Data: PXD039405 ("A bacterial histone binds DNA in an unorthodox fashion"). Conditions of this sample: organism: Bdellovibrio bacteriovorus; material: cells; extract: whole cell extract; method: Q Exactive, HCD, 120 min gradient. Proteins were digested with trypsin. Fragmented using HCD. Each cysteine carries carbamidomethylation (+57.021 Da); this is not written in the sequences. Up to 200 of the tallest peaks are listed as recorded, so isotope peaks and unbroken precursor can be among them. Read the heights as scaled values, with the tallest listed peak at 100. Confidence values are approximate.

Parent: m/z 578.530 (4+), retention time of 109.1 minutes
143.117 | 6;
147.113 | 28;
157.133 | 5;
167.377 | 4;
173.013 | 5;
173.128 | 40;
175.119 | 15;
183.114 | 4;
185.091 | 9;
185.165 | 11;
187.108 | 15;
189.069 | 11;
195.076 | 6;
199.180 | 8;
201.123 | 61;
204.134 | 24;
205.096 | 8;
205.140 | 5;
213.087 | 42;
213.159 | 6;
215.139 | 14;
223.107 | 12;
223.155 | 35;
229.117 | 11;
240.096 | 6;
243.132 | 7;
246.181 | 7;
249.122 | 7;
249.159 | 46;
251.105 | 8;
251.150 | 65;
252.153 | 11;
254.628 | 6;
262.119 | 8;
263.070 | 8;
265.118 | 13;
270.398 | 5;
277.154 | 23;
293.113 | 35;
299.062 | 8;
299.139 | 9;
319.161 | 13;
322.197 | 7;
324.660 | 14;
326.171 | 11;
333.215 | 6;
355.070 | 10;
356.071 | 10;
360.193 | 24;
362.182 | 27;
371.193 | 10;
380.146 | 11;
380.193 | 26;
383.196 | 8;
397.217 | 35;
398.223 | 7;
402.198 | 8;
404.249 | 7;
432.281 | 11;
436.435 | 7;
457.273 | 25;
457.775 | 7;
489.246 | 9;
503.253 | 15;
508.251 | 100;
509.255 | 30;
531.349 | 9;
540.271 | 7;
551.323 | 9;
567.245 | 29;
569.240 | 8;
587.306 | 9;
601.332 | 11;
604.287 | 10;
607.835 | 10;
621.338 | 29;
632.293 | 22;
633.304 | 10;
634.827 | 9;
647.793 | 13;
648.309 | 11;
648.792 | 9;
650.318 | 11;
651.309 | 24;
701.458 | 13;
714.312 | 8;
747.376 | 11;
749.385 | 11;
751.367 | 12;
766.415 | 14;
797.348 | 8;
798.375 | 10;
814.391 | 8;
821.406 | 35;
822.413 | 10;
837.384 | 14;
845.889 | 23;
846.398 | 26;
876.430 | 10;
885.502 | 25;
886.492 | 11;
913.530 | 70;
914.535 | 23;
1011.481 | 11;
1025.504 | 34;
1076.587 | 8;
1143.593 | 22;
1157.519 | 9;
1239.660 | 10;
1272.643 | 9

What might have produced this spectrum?
1. HLEQLPDLAHNVETFTM[Oxidation]DGK, 99%

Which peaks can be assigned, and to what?
y1 at 147.113 | y2-NH3 at 187.108 | y2 at 204.134 | y2 13C at 205.140 | a2 at 223.155 | b2 at 251.150 | b2 13C at 252.153 | b4 2+ at 254.628 | y3 at 319.161 | internal LPD at 326.171 | b3-H2O at 362.182 | internal LEQ at 371.193 | b3 at 380.193 | y4-CH4SO at 402.198 | b4 at 508.251 | b4 13C at 509.255 | y5 at 567.245 | b5 at 621.338 | b11 2+ at 634.827 | y11 2+ at 647.793 | internal PDLAHN at 648.309 | y6-CH4SO at 650.318 | y6 at 714.312 | y15-NH3 2+ at 837.384 | y15 2+ at 845.889 | y15 2+ 13C at 846.398 | y10 at 1157.519

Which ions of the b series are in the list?
b2, b3, b4, b5 and b11.

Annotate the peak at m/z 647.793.
mz=647.793; ion=y11 2+; description=the last 11 residues (HNVETFTMDGK), charge 2+

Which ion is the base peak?
You are looking at b4 at m/z 508.251, which corresponds to the first 4 residues (HLEQ), charge 1+.

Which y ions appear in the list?
y1, y2, y3, y5, y6, y10, y11 and y15.